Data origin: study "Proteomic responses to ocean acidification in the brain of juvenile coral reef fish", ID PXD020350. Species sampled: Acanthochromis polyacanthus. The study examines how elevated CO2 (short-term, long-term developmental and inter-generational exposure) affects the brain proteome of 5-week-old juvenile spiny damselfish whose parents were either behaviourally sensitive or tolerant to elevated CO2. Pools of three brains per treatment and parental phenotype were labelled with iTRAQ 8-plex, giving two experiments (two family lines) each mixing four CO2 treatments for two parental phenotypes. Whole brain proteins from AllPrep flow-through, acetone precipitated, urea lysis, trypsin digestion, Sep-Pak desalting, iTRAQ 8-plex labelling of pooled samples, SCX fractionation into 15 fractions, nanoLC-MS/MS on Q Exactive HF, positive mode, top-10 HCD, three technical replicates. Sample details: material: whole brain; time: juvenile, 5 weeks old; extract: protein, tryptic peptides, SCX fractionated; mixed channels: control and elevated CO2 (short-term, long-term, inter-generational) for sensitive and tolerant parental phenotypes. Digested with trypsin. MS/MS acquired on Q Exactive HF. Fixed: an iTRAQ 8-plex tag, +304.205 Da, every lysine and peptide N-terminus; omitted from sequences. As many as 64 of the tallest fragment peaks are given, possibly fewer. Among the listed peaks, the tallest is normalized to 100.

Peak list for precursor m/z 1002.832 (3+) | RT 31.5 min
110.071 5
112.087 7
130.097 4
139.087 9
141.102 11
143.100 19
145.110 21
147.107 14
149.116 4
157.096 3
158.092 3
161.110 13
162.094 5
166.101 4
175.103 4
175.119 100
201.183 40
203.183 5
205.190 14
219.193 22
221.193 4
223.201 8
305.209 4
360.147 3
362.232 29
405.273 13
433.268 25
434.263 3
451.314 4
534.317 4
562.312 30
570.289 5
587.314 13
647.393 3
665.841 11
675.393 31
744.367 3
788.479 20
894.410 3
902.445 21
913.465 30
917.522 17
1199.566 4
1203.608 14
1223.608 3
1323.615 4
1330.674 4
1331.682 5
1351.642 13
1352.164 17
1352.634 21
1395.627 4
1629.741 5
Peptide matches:
- GAELLEGNDGMLGDNFRPTQPLSDR 90%
Chemical formula: C120[13C]7H204N37[15N]O44S
Calculated monoisotopic mass: 3005.4820 Da
Cleavages seen: 11 of 24
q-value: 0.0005
Precursor neutral mass: 3005.474 Da
Ions assigned: 175.12 -> y1 | 587.31 -> y5 | 913.47 -> y8 | 1330.67 -> y11 | 665.84 -> y11^2+ | 902.45 -> y16^2+ | 362.23 -> b1 | 433.27 -> b2 | 562.31 -> b3 | 675.39 -> b4 | 788.48 -> b5 | 917.52 -> b6 | 1203.61 -> b9 | 158.09 -> y1-NH3 | 360.15 -> y3-NH3 | 570.29 -> y5-NH3 | 405.27 -> a2 | 534.32 -> a3 | 112.09 -> immonium R-NH3 | 305.21 -> cleaved tag | 1331.68 -> y11 M+1